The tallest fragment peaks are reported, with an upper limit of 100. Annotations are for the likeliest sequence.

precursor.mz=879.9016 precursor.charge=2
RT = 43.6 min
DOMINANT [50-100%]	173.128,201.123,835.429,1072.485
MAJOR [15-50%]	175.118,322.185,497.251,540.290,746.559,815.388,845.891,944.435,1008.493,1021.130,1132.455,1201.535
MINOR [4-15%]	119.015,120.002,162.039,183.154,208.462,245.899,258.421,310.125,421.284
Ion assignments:
mz,ion
175.118,y1
322.185,y2
540.290,y4
1201.535,y9
201.123,b2
815.388,b7
944.435,b8
1072.485,b9
1008.493,y8-CH4SO
173.128,a2
Peptide call: SLLDEEQEQM[+15.9949]FAFR, confident
Molecular formula: C76H115N19O27S; Bond coverage: 8 of 13; Protein's organism: Homo sapiens; Order not fixed by the main ion series: S1-L2, L3-E5, E6-Q7, F11-A12

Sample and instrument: The sample derives from Homo sapiens. Precursors were fragmented using HCD.